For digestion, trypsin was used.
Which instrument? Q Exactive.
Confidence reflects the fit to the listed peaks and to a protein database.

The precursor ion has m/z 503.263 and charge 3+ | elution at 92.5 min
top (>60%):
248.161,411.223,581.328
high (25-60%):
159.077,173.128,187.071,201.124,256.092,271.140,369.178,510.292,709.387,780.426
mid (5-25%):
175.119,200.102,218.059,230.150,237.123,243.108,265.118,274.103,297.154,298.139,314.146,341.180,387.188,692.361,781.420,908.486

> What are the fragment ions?
411.22 = y3, 581.33 = y5, 248.16 = y2, 187.07 = b2, 780.43 = y7, 709.39 = y6, 510.29 = y4, 173.13 = int. SL-CO, 201.12 = int. SL, 256.09 = b3-H2O, 271.14 = int. VNG, 369.18 = b4-H2O, 159.08 = a2, 692.36 = y6-NH3, 200.10 = int. AQ, 908.49 = y9, 274.10 = b3, 387.19 = b4, 243.11 = int. NGA, 265.12 = int. YT, 314.15 = int. NGAA, 230.15 = y2-H2O, 237.12 = int. YT-CO

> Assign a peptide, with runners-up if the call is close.
ADSLVNGAAQAVYTK
Conf.: 99%

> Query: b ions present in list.
b2, b3 and b4.